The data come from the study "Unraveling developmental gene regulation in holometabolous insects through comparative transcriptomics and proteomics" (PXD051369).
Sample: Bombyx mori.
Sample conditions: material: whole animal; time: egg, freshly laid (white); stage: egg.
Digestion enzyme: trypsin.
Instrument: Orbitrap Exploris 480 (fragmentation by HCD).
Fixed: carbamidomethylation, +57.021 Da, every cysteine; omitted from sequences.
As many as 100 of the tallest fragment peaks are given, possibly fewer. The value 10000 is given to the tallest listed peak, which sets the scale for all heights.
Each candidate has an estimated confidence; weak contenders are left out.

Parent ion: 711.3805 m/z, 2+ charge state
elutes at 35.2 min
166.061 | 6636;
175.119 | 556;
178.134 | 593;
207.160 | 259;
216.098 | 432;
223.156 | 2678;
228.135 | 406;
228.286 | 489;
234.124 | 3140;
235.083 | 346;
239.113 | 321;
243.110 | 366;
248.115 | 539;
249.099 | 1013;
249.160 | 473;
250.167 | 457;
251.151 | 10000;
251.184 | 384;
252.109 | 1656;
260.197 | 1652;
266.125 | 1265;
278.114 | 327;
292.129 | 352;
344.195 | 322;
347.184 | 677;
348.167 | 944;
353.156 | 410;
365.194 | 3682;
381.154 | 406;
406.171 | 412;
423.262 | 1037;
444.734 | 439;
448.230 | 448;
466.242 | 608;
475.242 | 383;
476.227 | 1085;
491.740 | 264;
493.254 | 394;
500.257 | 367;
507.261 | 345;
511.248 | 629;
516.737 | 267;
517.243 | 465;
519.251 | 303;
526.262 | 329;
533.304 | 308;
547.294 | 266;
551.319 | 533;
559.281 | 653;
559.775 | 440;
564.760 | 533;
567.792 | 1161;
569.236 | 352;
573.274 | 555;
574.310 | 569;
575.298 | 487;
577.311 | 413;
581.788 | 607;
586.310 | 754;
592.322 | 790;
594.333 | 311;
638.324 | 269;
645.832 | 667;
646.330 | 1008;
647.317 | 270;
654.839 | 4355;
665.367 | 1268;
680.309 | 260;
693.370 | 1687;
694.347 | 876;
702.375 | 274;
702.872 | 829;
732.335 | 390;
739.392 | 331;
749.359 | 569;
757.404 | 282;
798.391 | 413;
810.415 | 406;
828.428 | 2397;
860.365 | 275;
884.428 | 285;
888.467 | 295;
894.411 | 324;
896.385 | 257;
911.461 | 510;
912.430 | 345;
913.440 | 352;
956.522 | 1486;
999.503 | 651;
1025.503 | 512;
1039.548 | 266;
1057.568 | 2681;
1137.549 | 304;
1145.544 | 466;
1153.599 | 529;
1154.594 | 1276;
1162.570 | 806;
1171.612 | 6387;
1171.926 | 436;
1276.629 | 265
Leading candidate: IHNTKYNQYLK 99%
Modifications: none
Calculated monoisotopic mass: 1420.7463 Da
Precursor error: +0.1 ppm
Share of listed intensity explained: 61%
Cleavages seen: 10 of 10
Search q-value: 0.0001
Stretches of unproven order: none
Peaks accounted for: 251.151 b2; 1171.612 y9; 654.839 y10(2+); 365.194 b3; 1057.568 y8; 223.156 a2; 828.428 y6; 252.109 internal HN; 260.197 y2; 956.522 y7; 1154.594 y9-NH3; 665.367 y5; 423.262 y3; 646.330 y10-NH3(2+); 348.167 b3-NH3; 702.872 precursor-NH3(2+); 1162.570 b9; 586.310 y9(2+); 347.184 b3-H2O; 645.832 y10-H2O(2+); 999.503 b8; 466.242 b4; 581.788 b9(2+); 573.274 b9-NH3(2+); 551.319 y4; 1153.599 y9-H2O; 1145.544 b9-NH3; 448.230 b4-H2O; 216.098 internal NT; 577.311 b5-NH3; 406.171 internal YNQ; 353.156 internal HNT; 500.257 b8(2+); 243.110 internal NQ; 292.129 internal QY; 569.236 internal YNQY; 507.261 internal NTKY; 739.392 b6-H2O; 278.114 internal YN; 344.195 internal NTK; 594.333 b5; 757.404 b6; 702.375 precursor-H2O(2+); 638.324 b10(2+); 491.740 b8-NH3(2+)